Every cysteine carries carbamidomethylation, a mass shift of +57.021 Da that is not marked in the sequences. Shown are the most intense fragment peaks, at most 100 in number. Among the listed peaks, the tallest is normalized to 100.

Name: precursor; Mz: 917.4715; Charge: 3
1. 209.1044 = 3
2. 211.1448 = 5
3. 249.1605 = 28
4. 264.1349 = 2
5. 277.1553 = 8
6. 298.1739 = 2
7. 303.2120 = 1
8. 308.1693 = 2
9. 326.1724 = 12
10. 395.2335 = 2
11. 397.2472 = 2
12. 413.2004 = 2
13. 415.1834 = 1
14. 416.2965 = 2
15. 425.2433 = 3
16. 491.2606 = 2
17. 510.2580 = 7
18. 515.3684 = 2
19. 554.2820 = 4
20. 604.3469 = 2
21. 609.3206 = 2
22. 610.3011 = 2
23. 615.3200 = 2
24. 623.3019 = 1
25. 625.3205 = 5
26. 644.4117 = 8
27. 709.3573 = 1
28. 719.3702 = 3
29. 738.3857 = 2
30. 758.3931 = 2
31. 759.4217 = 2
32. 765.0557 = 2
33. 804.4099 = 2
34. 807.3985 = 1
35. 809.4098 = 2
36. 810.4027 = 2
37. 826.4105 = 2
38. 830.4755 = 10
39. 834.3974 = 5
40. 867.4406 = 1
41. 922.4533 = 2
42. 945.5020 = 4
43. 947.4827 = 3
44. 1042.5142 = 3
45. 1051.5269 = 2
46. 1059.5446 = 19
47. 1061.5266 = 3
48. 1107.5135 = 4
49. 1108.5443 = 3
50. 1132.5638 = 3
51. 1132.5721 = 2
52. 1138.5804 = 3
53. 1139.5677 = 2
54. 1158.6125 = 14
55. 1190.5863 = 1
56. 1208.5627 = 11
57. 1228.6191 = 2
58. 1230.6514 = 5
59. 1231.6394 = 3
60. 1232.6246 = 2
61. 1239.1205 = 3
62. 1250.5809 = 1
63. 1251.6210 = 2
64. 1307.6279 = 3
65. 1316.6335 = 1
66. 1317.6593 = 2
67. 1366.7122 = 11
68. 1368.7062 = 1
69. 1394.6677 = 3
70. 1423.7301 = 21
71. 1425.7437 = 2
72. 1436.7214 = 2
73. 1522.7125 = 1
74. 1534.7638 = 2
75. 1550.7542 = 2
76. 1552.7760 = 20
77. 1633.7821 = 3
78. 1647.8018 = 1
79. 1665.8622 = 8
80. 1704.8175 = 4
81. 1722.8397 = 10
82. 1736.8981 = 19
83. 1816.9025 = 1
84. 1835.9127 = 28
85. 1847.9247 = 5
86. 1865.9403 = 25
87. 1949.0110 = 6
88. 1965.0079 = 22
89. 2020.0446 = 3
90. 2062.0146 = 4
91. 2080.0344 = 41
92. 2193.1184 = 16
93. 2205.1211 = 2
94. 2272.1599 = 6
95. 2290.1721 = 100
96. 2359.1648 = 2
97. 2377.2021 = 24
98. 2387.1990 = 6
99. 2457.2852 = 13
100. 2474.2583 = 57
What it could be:
* YLPSPLDVEAIEGHAVNDADEVIKR	almost certain, 99%
Mods: none; Share of listed intensity explained: 72%; Bond coverage: 20 of 24; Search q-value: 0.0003; From protein: Elongation factor G (fusA1, A0ABY3Z3I9); Species: Streptomyces rimosus; Observed mass: 2749.393 Da; Residues the ladder does not order: Y1-L2, H14-A15, A19-D20, K24-R25
Annotated peaks: 209.1044 = internal HA, 211.1448 = internal LP, 249.1605 = a2, 277.1553 = b2, 303.2120 = y2, 326.1724 = internal PLD, 415.1834 = internal DVEA, 416.2965 = y3, 425.2433 = internal PLDV, 510.2580 = internal PSPLD, 515.3684 = y4, 554.2820 = internal PLDVE, 625.3205 = internal PLDVEA, 644.4117 = y5, 830.4755 = y7, 945.5020 = y8, 1042.5142 = y9-NH3, 1059.5446 = y9, 1158.6125 = y10, 1228.6191 = y23-H2O++, 1366.7122 = y12, 1423.7301 = y13, 1534.7638 = y14-H2O, 1552.7760 = y14, 1665.8622 = y15, 1736.8981 = y16, 1847.9247 = y17-H2O, 1865.9403 = y17, 1965.0079 = y18, 2062.0146 = y19-H2O, 2080.0344 = y19, 2193.1184 = y20, 2272.1599 = y21-H2O, 2290.1721 = y21, 2377.2021 = y22, 2474.2583 = y23

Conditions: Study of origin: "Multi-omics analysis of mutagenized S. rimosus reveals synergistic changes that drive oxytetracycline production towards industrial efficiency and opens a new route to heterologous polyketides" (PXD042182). The sample material stems from Streptomyces rimosus subsp. rimosus. The digesting enzyme was trypsin. Instrument of acquisition: Q Exactive HF. Note that fragments of known charge are reported as if singly charged.